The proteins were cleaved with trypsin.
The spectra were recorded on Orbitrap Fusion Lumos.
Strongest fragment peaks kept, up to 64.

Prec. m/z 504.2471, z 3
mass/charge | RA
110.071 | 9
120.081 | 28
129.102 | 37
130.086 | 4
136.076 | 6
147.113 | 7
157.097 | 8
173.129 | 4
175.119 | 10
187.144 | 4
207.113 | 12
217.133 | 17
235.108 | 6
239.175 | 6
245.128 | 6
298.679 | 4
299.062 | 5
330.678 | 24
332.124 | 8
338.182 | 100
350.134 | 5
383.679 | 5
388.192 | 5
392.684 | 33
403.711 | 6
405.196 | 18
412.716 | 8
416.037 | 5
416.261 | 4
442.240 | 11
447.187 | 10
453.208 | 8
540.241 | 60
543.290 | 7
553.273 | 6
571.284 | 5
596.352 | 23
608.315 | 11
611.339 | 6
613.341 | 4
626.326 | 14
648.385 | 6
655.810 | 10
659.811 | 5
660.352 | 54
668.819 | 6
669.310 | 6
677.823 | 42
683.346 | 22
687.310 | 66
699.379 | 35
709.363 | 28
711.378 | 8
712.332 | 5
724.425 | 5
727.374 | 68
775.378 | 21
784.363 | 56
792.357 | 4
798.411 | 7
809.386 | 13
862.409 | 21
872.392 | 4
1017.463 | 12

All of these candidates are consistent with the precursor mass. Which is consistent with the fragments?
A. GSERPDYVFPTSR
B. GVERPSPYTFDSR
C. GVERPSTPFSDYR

C; GVERPSTPFSDYR. Matched b and y ions stand at 2 for A, 6 for B and 14 for C.

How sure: 0.99
Peak identities:
175.119 → y1+
338.182 → y2+
453.208 → y3+
540.241 → y4+
687.310 → y5+
784.363 → y6+
392.684 → y6++
677.823 → y11++
157.097 → b2+
442.240 → b4+
626.326 → b6+
727.374 → b7+
412.716 → b8++
668.819 → b12++
383.679 → y6-H2O++
608.315 → b6-H2O+
709.363 → b7-H2O+
403.711 → b8-H2O++
659.811 → b12-H2O++
129.102 → a2+
699.379 → a7+
207.113 → FS-CO internal
217.133 → PF-CO internal
235.108 → FS internal
245.128 → PF internal
332.124 → FSD-H2O internal
350.134 → FSD internal
447.187 → PFSD internal
120.081 → imm(F)
136.076 → imm(Y)